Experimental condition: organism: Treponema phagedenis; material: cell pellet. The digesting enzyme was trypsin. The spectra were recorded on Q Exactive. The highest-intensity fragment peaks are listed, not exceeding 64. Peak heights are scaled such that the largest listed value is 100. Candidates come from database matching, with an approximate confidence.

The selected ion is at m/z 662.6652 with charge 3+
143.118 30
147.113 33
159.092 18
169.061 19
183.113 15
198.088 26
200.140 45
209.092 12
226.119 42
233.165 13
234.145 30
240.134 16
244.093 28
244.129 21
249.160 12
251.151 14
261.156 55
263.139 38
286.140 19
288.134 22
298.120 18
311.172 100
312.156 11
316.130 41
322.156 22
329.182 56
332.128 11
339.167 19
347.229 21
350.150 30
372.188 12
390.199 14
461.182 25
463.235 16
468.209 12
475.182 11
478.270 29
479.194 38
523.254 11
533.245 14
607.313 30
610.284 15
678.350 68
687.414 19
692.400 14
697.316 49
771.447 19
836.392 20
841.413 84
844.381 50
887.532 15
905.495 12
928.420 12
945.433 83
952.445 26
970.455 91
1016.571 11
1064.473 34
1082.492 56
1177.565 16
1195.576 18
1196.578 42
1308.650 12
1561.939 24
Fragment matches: 147.11 [y1 +K]; 261.16 [y2 +N]; 390.20 [y3 +E]; 610.28 [y5 +GY]; 697.32 [y6 +S]; 844.38 [y7 +F]; 945.43 [y8 +T]; 1082.49 [y9 +H]; 1195.58 [y10 +L]; 1308.65 [y11 +I]; 200.14 [b2 +AK]; 329.18 [b3 +E]; 244.13 [y2-NH3]; 372.19 [y3-H2O]; 1064.47 [y9-H2O]; 1177.57 [y10-H2O]; 183.11 [b2-NH3]; 311.17 [b3-H2O]; 312.16 [b3-NH3]; 244.09 [EN internal]; 251.15 [LH internal]; 288.13 [EW-CO internal]; 298.12 [EW-H2O internal]; 316.13 [EW internal]; 322.16 [WY-CO internal]; 350.15 [WY internal]; 461.18 [EWY-H2O internal]; 463.24 [WYI internal]; 479.19 [EWY internal]; 159.09 [imm W]
Best candidate: AKEWYILHTFSGYENK
Match confidence: almost certain, 99%
Modifications: none
Elemental formula: C94H132N22O26
Error: +2.7 ppm
Share of listed intensity explained: 53%
Bonds covered: 12 of 15
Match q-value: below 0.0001